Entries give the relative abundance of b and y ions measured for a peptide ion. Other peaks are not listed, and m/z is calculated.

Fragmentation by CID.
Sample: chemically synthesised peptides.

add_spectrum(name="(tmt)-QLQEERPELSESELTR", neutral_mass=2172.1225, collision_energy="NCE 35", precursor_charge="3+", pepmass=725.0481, m_z=[259.650, 276.167, 358.229, 389.251, 467.746, 471.313, 507.283, 518.293, 532.267, 555.809, 580.793, 599.371, 605.325, 620.330, 658.844, 676.872, 734.368, 784.910, 787.886, 821.400, 828.426, 851.916, 857.457, 892.947, 908.458, 934.484, 949.489, 1000.013, 1013.558, 1063.527, 1160.579, 1239.653, 1352.737], rel_int=[4, 2, 2, 15, 1, 3, 100, 6, 3, 21, 20, 5, 37, 90, 3, 27, 14, 34, 1, 60, 15, 3, 2, 51, 1, 43, 17, 16, 38, 12, 77, 5, 1], ion=["y4++", "y2+", "b1+", "y3+", "y8++", "b2+", "b6++", "y4+", "y9++", "b7++", "y10++", "b3+", "y5+", "b8++", "y11++", "b9++", "y6+", "b11++", "y13++", "y7+", "b12++", "y14++", "b5+", "b13++", "y15++", "y8+", "b14++", "b15++", "b6+", "y9+", "y10+", "b8+", "b9+"])

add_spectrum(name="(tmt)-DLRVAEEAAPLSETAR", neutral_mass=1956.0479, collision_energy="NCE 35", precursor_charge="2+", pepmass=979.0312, m_z=[345.197, 347.204, 458.281, 614.382, 741.412, 773.415, 784.488, 806.936, 844.452, 913.530, 915.489, 1042.573, 1044.532, 1184.647, 1244.612, 1343.680], rel_int=[3, 1, 2, 1, 1, 3, 1, 100, 2, 3, 16, 2, 4, 2, 2, 2], ion=["b1+", "y3+", "b2+", "b3+", "b12++", "y7+", "b5+", "y15++", "y8+", "b6+", "y9+", "b7+", "y10+", "b9+", "y12+", "y13+"])

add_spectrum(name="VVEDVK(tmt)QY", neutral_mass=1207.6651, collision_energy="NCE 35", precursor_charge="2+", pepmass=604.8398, m_z=[182.081, 199.144, 310.140, 328.187, 383.737, 441.250, 443.214, 450.274, 505.771, 514.303, 542.282, 555.306, 667.398, 766.466, 881.493, 899.540, 1010.536, 1027.599], rel_int=[5, 8, 20, 7, 2, 3, 15, 15, 86, 100, 33, 12, 61, 11, 22, 57, 22, 3], ion=["y1+", "b2+", "y2+", "b3+", "y4++", "y5++", "b4+", "b6++", "y6++", "b7++", "b5+", "y7++", "y3+", "y4+", "y5+", "b6+", "y6+", "b7+"])

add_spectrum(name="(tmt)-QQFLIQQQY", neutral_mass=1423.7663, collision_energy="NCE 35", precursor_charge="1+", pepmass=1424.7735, m_z=[486.287, 633.356, 746.440, 859.524, 987.582, 1067.552, 1115.641, 1243.700], rel_int=[15, 40, 79, 100, 73, 3, 62, 77], ion=["b2+", "b3+", "b4+", "b5+", "b6+", "y8+", "b7+", "b8+"])

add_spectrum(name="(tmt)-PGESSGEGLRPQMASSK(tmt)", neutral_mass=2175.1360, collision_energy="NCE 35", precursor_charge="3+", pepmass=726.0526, m_z=[327.223, 376.276, 384.244, 463.308, 489.268, 513.287, 550.340, 567.319, 600.319, 621.377, 623.861, 648.841, 652.371, 687.351, 712.870, 744.373, 745.403, 752.417, 778.390, 788.919, 813.909, 832.435, 857.425, 873.415, 880.476, 896.957, 900.941, 925.467, 930.437, 977.529, 1043.521, 1199.622, 1296.675, 1303.735], rel_int=[3, 13, 3, 10, 7, 26, 18, 7, 49, 20, 5, 8, 100, 10, 7, 7, 13, 16, 5, 8, 2, 71, 8, 44, 3, 8, 10, 20, 11, 51, 10, 2, 3, 2], ion=["b1+", "y1+", "b2+", "y2+", "y7++", "b3+", "y3+", "y8++", "b4+", "y4+", "y9++", "b11++", "y10++", "b5+", "b12++", "b6+", "y12++", "y5+", "b13++", "y13++", "b14++", "y14++", "b15++", "b7+", "y6+", "y15++", "b16++", "y16++", "b8+", "y7+", "b9+", "b10+", "b11+", "y10+"])

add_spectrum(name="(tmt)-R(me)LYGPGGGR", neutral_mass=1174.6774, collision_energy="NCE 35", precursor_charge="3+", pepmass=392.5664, m_z=[116.574, 173.595, 175.119, 200.647, 222.122, 232.140, 250.632, 257.189, 289.162, 332.164, 338.721, 346.183, 367.232, 400.287, 415.758, 443.236, 444.269, 472.779, 500.258, 501.290, 513.371, 663.321, 676.434, 733.456, 776.405], rel_int=[2, 4, 11, 18, 56, 2, 19, 7, 14, 7, 11, 62, 27, 4, 5, 57, 36, 33, 47, 100, 5, 15, 1, 3, 4], ion=["y2++", "y4++", "y1+", "b1++", "y5++", "y2+", "y6++", "b2++", "y3+", "y7++", "b3++", "y4+", "b4++", "b1+", "b5++", "y5+", "b6++", "b7++", "y6+", "b8++", "b2+", "y7+", "b3+", "b4+", "y8+"])

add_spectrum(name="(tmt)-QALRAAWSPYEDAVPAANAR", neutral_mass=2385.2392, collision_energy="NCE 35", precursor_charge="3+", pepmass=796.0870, m_z=[300.167, 349.701, 358.229, 420.766, 429.266, 431.236, 502.273, 513.806, 542.350, 557.322, 599.326, 605.848, 637.312, 687.380, 698.451, 751.901, 769.432, 773.868, 809.415, 840.525, 844.933, 884.458, 894.468, 922.956, 978.512, 979.498, 1013.501, 1015.016, 1026.605, 1071.052, 1106.571, 1113.637, 1176.564, 1273.617, 1360.649, 1373.753, 1688.803, 1787.928], rel_int=[2, 2, 4, 3, 4, 3, 3, 6, 5, 14, 80, 5, 3, 14, 14, 19, 50, 4, 100, 4, 84, 18, 63, 1, 4, 4, 11, 12, 7, 4, 6, 10, 4, 10, 2, 1, 1, 2], ion=["y6++", "y7++", "b1+", "b6++", "b2+", "y4+", "y5+", "b7++", "b3+", "b8++", "y6+", "b9++", "y12++", "b10++", "b4+", "b11++", "y8+", "y14++", "b12++", "b6+", "b13++", "y9+", "b14++", "y17++", "b16++", "y18++", "y10+", "y19++", "b7+", "b18++", "b19++", "b8+", "y11+", "y12+", "y13+", "b10+", "y16+", "b14+"])